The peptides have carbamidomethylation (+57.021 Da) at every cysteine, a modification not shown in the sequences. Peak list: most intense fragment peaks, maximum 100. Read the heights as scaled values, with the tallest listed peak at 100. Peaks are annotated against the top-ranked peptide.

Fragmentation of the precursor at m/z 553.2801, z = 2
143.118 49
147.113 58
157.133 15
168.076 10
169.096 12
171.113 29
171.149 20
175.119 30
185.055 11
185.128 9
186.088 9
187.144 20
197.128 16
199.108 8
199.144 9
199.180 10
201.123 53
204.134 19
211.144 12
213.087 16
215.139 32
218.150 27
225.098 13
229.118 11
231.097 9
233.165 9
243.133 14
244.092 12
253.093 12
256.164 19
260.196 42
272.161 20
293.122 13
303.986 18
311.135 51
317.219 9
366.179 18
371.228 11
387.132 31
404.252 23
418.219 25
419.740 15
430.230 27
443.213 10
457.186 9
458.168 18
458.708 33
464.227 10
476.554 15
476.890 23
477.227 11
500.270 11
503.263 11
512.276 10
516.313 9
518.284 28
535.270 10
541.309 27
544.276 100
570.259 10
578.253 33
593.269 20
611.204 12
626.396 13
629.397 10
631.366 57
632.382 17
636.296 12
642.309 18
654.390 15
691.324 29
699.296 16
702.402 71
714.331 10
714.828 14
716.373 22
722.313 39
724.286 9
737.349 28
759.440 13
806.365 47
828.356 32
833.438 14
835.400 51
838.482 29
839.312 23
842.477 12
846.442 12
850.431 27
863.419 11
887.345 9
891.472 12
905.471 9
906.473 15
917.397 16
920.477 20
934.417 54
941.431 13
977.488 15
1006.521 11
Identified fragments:
147.11  y1
168.08  b2-H2O
186.09  b2
260.20  y2
371.23  y3-H2O
387.13  b4-NH3
443.21  internal-ALEE
457.19  b5-H2O
458.17  b5-NH3
500.27  y4-H2O
518.28  y4
544.28  prec-H2O 2+
570.26  b6-H2O
631.37  y5
702.40  y6
828.36  b8-H2O
833.44  y7
920.48  y8
941.43  b9-H2O
977.49  y9
Suggested sequence: QGSMALEELK, secure
Modifications: none
Mass error: -2.6 ppm
Intensity explained: 27%
Backbone bonds with an ion: 8 of 9
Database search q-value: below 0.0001
Protein: SPN protein (SPN, F6RKW3)
Protein's organism: Bos taurus
Neutral mass: 1104.546 Da
Residues the ladder does not order: none
Probable second peptide in the scan: VGVLTASMEAK [z=2] - y2 218.15, b3 256.16, y7 737.35, y8 850.43, y10 1006.52

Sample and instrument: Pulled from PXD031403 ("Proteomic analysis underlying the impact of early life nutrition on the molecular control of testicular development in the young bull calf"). Taxonomy: Bos taurus. Experimental condition: material: testes parenchyma. Protein digestion was performed with trypsin. MS instrument: Q Exactive | fragmentation: HCD.